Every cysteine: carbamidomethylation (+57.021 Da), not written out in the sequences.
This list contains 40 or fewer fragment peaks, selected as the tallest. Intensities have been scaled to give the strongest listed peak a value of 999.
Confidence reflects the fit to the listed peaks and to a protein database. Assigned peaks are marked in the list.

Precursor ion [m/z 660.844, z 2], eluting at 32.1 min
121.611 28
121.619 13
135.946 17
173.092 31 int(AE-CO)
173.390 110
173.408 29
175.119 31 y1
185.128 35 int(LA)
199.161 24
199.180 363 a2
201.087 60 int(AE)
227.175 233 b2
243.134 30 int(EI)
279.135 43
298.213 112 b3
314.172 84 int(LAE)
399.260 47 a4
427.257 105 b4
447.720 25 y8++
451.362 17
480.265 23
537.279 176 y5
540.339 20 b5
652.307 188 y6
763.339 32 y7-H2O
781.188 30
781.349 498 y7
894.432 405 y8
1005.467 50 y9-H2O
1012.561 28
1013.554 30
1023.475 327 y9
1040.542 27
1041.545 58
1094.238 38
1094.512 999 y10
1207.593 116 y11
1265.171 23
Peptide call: ILAEIQ(+0.98)DGSFAR, almost certain
Modifications: deamidation on Q6; Formula: C58H93N15O20; Theoretical neutral mass: 1319.6721 Da; Neutral mass: 1319.673 Da

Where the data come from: Sample species: Ferrimicrobium acidiphilum DSM 19497. Sample details: run type: fraction series; strain: DSM 19497; material: cells; fraction: basic reverse phase fraction 08. The peptides result from digestion with trypsin. Instrument: Orbitrap Fusion, HCD.